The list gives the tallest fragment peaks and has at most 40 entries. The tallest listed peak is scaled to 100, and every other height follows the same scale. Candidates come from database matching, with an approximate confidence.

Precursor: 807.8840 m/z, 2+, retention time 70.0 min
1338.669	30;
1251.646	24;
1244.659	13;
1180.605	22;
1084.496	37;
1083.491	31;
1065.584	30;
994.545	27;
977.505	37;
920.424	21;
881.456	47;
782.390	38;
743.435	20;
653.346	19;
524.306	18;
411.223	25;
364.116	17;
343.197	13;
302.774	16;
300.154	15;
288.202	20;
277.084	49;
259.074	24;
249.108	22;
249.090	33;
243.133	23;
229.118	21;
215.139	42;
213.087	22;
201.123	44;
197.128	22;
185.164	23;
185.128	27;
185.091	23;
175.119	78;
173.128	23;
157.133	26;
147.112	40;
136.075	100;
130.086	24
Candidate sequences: {"M(+15.99)ESADALVEELYTK": 0.99}
PTMs: oxidation on M1 | Precursor error: +2.5 ppm | Matched intensity: 69% | Bonds covered: 11 of 13 | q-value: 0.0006 | Observed mass: 1613.753 Da | Stretches of unproven order: M1-E2, Y12-T13
Peak assignments:
* 130.09 = y1-NH3
* 136.08 = immonium Y
* 147.11 = y1
* 157.13 = internal AL-CO
* 185.13 = internal AL
* 201.12 = internal VE-CO
* 213.09 = b2-CH4SO
* 215.14 = internal EL-CO
* 229.12 = internal VE
* 243.13 = internal EL
* 249.09 = a2
* 259.07 = b2-H2O
* 277.08 = b2
* 300.15 = internal DAL
* 364.12 = b3
* 411.22 = y3
* 524.31 = y4
* 653.35 = y5
* 782.39 = y6
* 881.46 = y7
* 977.51 = y8-NH3
* 994.55 = y8
* 1065.58 = y9
* 1180.61 = y10
* 1251.65 = y11
* 1338.67 = y12

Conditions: Recorded for this sample: organism: Homo sapiens (ancient); material: dental calculus; extract: demineralized, SP3 protein extraction. The protein sample was treated with trypsin for digestion. Spectra were acquired on Q Exactive.